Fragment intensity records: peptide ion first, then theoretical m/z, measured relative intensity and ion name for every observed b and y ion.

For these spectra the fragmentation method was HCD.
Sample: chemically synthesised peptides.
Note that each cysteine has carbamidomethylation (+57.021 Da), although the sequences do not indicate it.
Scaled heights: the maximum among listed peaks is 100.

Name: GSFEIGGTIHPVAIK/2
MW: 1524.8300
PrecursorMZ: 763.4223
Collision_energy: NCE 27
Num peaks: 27
147.113 11 y1
260.197 7 y2
292.129 10 b3
331.234 10 y3
421.172 47 b4
430.302 3 y4
496.798 5 y10 2+
527.355 38 y5
534.256 11 b5
553.340 19 y11 2+
591.277 3 b6
617.861 8 y12 2+
664.414 18 y6
691.396 10 y13 2+
734.912 1 y14 2+
749.346 3 b8
777.498 8 y7
878.546 7 y8
935.567 21 y9
992.589 100 y10
999.489 18 b10
1096.542 1 b11
1105.673 30 y11
1195.611 4 b12
1234.715 7 y12
1266.648 5 b13
1379.732 7 b14

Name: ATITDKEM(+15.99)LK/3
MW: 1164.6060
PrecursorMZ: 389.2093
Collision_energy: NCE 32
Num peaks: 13
147.113 66 y1
173.092 45 b2
260.197 19 y2
332.689 26 y5 2+
390.202 31 y6 2+
407.232 36 y3
440.726 100 y7 2+
497.268 20 y8 2+
536.275 49 y4
547.792 5 y9 2+
664.370 64 y5
779.397 52 y6
880.444 78 y7

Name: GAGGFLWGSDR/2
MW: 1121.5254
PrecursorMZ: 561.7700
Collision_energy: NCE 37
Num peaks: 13
129.066 12 b2
175.119 31 y1
186.087 6 b3
243.109 10 b4
290.146 3 y2
377.178 5 y3
390.177 6 b5
434.199 59 y4
620.279 100 y5
733.363 51 y6
880.431 12 y7
937.453 7 y8
994.474 17 y9

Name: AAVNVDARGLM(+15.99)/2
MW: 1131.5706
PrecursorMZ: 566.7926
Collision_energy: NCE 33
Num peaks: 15
143.081 34 b2
166.053 23 y1
242.150 25 b3
356.193 23 b4
389.200 6 y7 2+
446.221 9 y8 2+
455.261 9 b5
492.260 7 y4
495.755 5 y9 2+
563.297 52 y5
678.324 100 y6
777.392 58 y7
891.435 79 y8
967.532 6 b10
990.504 15 y9

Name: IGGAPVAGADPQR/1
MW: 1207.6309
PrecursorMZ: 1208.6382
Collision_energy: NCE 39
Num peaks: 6
175.119 24 y1
228.134 3 b3
299.171 3 b4
303.178 2 y2
396.224 4 b5
400.230 100 y3

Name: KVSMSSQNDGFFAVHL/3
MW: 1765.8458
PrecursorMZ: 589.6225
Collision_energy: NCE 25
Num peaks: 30
132.102 6 y1
269.161 32 y2
293.671 20 y5 2+
315.203 5 b3
367.205 8 y6 2+
368.229 14 y3
374.687 2 b7 2+
395.716 2 y7 2+
431.708 7 b8 2+
439.266 37 y4
446.243 14 b4
453.229 2 y8 2+
489.221 16 b9 2+
510.251 4 y9 2+
517.732 7 b10 2+
574.280 4 y10 2+
586.335 100 y5
591.266 6 b11 2+
617.796 1 y11 2+
620.307 9 b6
733.403 16 y6
748.366 19 b7
790.425 36 y7
818.383 2 b15 2+
862.409 4 b8
905.452 12 y8
977.436 4 b9
1019.495 9 y9
1034.457 13 b10
1181.526 4 b11

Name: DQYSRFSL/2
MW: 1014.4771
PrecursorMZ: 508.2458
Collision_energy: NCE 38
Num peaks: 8
132.102 18 y1
219.134 8 y2
244.093 33 b2
522.303 8 y4
609.336 44 y5
650.289 4 b5
772.399 100 y6
900.457 4 y7

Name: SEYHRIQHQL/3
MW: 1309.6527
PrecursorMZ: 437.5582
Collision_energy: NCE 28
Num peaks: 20
132.102 10 y1
217.082 42 b2
260.160 10 y2
337.156 2 b5 2+
380.145 2 b3
397.219 11 y3
397.735 9 y6 2+
466.265 41 y7 2+
525.278 4 y4
526.257 45 b8 2+
547.796 100 y8 2+
590.286 18 b9 2+
612.318 19 y9 2+
638.362 3 y5
673.305 2 b5
786.389 4 b6
794.463 6 y6
914.448 25 b7
931.522 2 y7
1051.507 5 b8

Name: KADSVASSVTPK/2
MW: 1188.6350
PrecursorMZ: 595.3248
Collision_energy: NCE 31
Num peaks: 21
147.113 17 y1
200.139 12 b2
244.166 100 y2
315.166 15 b3
345.213 20 y3
402.198 2 b4
423.222 13 b9 2+
444.282 2 y4
473.746 3 b10 2+
501.267 13 b5
531.314 4 y5
572.304 5 b6
659.336 3 b7
689.383 31 y7
746.368 5 b8
788.451 9 y8
845.436 43 b9
875.483 18 y9
946.484 31 b10
990.510 30 y10
1061.547 37 y11

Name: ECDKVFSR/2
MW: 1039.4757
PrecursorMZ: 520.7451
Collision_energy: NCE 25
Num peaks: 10
175.119 11 y1
262.151 33 y2
290.081 33 b2
318.695 22 y5 2+
409.219 100 y3
456.224 89 y7 2+
508.288 89 y4
632.271 22 b5
636.383 44 y5
751.410 78 y6

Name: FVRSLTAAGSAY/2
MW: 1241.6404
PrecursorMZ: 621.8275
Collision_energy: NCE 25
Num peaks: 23
182.081 95 y1
247.144 15 b2
253.118 100 y2
388.227 9 b7 2+
397.172 11 y4
403.245 6 b3
423.745 33 b8 2+
452.256 33 b9 2+
468.209 11 y5
490.277 3 b4
495.772 41 b10 2+
531.291 11 b11 2+
539.246 9 y6
548.293 5 y11 2+
603.361 17 b5
640.294 5 y7
704.409 26 b6
775.446 48 b7
846.483 58 b8
903.505 45 b9
990.537 74 b10
996.511 8 y10
1061.574 58 b11

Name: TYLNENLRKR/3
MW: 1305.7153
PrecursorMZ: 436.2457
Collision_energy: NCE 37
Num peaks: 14
175.119 62 y1
265.118 9 b2
286.703 1 y4 2+
303.214 13 y2
343.725 13 y5 2+
408.246 8 y6 2+
459.315 2 y3
465.267 40 y7 2+
521.809 100 y8 2+
572.399 1 y4
603.341 20 y9 2+
686.442 2 y5
815.485 3 y6
929.528 2 y7